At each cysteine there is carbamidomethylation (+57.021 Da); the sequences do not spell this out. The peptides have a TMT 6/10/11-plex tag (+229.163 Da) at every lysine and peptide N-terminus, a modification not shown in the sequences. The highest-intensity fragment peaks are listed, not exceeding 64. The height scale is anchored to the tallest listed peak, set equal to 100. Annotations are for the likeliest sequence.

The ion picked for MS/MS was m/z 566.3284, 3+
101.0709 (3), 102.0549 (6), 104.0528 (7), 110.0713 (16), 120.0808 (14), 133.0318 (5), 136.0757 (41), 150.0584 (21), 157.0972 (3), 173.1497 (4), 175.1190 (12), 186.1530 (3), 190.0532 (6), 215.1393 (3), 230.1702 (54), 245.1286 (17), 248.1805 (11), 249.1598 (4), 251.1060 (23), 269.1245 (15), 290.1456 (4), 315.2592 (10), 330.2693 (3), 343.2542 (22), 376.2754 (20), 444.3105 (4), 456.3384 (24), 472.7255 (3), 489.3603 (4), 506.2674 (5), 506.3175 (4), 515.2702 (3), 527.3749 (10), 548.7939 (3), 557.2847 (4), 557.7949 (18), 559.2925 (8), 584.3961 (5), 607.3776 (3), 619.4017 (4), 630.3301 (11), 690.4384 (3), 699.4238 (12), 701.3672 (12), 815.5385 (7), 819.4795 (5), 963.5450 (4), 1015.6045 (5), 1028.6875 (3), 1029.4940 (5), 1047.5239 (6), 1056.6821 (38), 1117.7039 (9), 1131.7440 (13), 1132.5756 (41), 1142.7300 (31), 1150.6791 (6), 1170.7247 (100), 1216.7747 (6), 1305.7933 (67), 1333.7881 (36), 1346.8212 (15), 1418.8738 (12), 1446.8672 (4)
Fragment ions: imm M = 104.0528, imm Y = 136.0757, y1 = 150.0584, internal IT = 215.1393, intact tag = 230.1702, y2 = 251.1060, a1 = 315.2592, b1 = 343.2542, b2 = 456.3384, b3 = 527.3749, b4 = 584.3961, b5 = 699.4238, a6 = 1028.6875, b6 = 1056.6821, a7 = 1142.7300, b7 = 1170.7247, a8 = 1305.7933, b8 = 1333.7881, a9 = 1418.8738, b9 = 1446.8672
Putative IDs: {"ILAGDKNYITM": "99%"}
Modifications: only the fixed ones
Precursor error: -0.1 ppm
Intensity explained: 59%
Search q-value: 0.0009
Cleavage: one end was not made by the enzyme
Order taken from the database: none

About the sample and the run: Sampled organism(s): Homo sapiens. Digestion protease: trypsin. Spectrometer: Q Exactive HF-X. Peaks come from MaxQuant's processed lists, in which most multiply charged fragments are given as 1+.